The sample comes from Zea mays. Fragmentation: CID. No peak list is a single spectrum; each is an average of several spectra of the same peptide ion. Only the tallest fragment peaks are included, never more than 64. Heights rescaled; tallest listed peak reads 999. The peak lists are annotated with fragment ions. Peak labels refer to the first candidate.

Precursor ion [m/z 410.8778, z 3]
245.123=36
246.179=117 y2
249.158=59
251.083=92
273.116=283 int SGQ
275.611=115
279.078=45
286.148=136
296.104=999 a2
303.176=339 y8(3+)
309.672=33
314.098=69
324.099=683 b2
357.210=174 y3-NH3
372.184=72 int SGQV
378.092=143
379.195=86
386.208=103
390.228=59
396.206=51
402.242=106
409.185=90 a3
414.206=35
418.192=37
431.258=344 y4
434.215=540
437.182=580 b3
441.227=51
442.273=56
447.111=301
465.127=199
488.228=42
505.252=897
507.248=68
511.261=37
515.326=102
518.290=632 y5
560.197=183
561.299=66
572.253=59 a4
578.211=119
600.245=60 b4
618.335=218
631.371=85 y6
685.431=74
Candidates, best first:
  C[+57.0215]YIYLSGQVK (99%)
Chemical formula: C56H87N13O16S; Calculated mass: 1229.6114 Da; Matched intensity: 52%; Backbone bonds with an ion: 6 of 9; Taxon: Zea mays; Order taken from the database: C1-Y2, G7-Q8, V9-K10